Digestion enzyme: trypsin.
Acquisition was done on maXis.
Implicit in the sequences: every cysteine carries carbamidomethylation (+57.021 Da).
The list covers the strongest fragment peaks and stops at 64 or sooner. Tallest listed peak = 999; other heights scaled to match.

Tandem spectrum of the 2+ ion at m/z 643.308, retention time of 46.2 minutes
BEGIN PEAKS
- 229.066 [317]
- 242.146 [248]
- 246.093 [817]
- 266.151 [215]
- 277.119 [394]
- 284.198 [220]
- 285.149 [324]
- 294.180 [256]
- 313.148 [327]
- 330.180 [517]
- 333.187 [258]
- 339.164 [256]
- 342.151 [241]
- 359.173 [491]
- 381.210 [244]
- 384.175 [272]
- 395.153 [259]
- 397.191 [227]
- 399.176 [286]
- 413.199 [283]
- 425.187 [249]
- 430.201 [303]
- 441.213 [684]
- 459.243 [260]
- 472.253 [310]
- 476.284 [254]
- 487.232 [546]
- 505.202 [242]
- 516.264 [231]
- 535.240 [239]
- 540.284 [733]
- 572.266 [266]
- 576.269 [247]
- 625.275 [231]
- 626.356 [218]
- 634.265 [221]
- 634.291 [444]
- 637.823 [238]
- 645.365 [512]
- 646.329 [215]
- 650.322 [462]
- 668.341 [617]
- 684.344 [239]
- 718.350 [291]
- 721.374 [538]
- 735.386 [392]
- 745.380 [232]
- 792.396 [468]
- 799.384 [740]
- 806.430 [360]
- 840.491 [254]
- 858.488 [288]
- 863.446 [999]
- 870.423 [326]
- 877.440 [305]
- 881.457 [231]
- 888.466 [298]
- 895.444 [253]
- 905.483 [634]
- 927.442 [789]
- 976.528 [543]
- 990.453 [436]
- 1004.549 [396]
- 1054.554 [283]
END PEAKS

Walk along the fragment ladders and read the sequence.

Charge 2+ and m/z 643.308 put the neutral mass of the precursor at 1284.601 Da.

From a start of water plus a proton (19.018), the y ions read from the C-terminal end:
y2 294.180: +275.162 = a gap that fits F + K (order open)
y3 441.213: +147.033 = M(+15.99)
y4 540.284: +99.071 = V
y5 668.341: +128.057 = Q
y6 799.384: +131.043 = M
y7 870.423: +71.039 = A
y8 927.442: +57.019 = G
Last y ion to MH+: 358.17 = an unassigned stretch

Starting from a proton (1.007), the b series reads from the N-terminus:
b2 246.093: +245.086 = a gap that fits M + N (order open)
b3 359.173: +113.080 = L/I
b ion 487.232: +128.059 = a gap that fits Q, or A + G (order open)

From these steps alone: {245.086}LGAMQVM[Oxidation]{275.162}. L is written for L/I.

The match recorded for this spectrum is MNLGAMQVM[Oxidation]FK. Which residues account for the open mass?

MN weighs 245.083, for the gap of 245.086.
FK weighs 275.163, for the gap of 275.162.
The peptide's calculated mass is 1284.603 Da.

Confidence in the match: 0.99
Labelled peaks: y2 = 294.180; y3 = 441.213; y4 = 540.284; y5 = 668.341; y6 = 799.384; y7 = 870.423; y8 = 927.442; b2 = 246.093; b3 = 359.173; b5 = 487.232; y4-CH4SO = 476.284; y6-CH4SO = 735.386; y8-CH4SO = 863.446; y9-CH4SO = 976.528; b2-NH3 = 229.066; b3-NH3 = 342.151